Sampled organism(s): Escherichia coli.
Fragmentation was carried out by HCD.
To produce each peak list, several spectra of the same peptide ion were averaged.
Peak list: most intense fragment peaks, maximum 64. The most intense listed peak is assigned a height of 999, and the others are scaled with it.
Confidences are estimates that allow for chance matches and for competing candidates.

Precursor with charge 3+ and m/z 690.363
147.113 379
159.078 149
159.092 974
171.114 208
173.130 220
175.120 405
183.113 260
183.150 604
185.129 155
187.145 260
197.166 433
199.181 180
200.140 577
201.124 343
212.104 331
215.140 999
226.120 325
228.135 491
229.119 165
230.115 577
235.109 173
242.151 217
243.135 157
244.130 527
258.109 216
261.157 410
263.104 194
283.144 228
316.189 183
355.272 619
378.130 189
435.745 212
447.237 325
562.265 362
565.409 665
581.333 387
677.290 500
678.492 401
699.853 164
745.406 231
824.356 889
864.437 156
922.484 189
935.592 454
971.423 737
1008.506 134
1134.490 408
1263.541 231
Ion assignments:
  147.113 y_1
  261.157 y_2
  447.237 y_3
  562.265 y_4
  677.290 y_5
  824.356 y_6
  971.423 y_7
  1134.490 y_8
  1263.541 y_9
  355.272 b_3
  565.409 b_5
  678.492 b_6
  935.592 b_8
  244.130 y_2-17
  745.406 b_12-18^2
  230.115 QE-28 internal
  235.109 FD-28 internal
  242.151 LQ internal
  258.109 QE internal
  263.104 FD internal
  378.130 FDD internal
  581.333 PLLQE internal
  159.092 immonium W
First choice: KIIPLLQEYFFDDWNK, 99%
PTMs: none
Molecular formula: C101H145N21O26
Theoretical neutral mass: 2068.0670 Da
Intensity explained: 57%
Bonds covered: 12 of 15
Order not fixed by the main ion series: K1-I3, P4-L5